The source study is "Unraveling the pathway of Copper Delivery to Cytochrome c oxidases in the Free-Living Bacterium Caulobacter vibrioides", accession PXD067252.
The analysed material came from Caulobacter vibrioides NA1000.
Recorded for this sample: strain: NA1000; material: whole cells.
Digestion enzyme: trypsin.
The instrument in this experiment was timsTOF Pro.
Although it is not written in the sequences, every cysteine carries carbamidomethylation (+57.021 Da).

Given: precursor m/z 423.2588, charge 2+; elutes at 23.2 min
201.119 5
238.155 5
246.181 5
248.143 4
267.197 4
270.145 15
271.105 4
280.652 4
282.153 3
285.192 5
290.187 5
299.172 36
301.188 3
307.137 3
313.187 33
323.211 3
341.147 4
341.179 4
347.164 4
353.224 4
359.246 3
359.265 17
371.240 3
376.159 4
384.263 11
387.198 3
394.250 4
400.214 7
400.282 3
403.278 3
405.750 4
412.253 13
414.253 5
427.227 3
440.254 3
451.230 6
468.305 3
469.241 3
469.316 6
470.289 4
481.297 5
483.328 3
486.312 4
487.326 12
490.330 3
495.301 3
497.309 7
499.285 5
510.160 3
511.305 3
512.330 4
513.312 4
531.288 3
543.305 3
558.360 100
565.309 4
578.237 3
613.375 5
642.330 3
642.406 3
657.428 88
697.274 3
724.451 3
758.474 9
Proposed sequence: STVAQIVK (secure, 99%)
Modifications: none | Elemental formula: C37H68N10O12 | Mass error: +1.5 ppm | Backbone bonds with an ion: 6 of 7 | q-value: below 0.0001 | Protein: ATP synthase subunit alpha (atpA, B8H5I2) | Residues: 212-219
Annotated peaks:
201.119 5 ?
238.155 5 ?
246.181 5 y(2)
248.143 4 ?
267.197 4 ?
270.145 15 b(3)-H2O
271.105 4 ?
280.652 4 ?
282.153 3 ?
285.192 5 ?
290.187 5 ?
299.172 36 VAQ internal
301.188 3 ?
307.137 3 ?
313.187 33 AQI internal
323.211 3 ?
341.147 4 ?
341.179 4 b(4)-H2O
347.164 4 ?
353.224 4 ?
359.246 3 ?
359.265 17 y(3)
371.240 3 ?
376.159 4 ?
384.263 11 ?
387.198 3 ?
394.250 4 ?
400.214 7 ?
400.282 3 ?
403.278 3 ?
405.750 4 ?
412.253 13 VAQI internal
414.253 5 p-H2O++
427.227 3 ?
440.254 3 ?
451.230 6 ?
468.305 3 ?
469.241 3 b(5)-H2O
469.316 6 y(4)-H2O
470.289 4 ?
481.297 5 ?
483.328 3 ?
486.312 4 ?
487.326 12 y(4)
490.330 3 ?
495.301 3 ?
497.309 7 ?
499.285 5 ?
510.160 3 ?
511.305 3 ?
512.330 4 ?
513.312 4 ?
531.288 3 ?
543.305 3 ?
558.360 100 y(5)
565.309 4 ?
578.237 3 ?
613.375 5 ?
642.330 3 ?
642.406 3 ?
657.428 88 y(6)
697.274 3 ?
724.451 3 ?
758.474 9 y(7)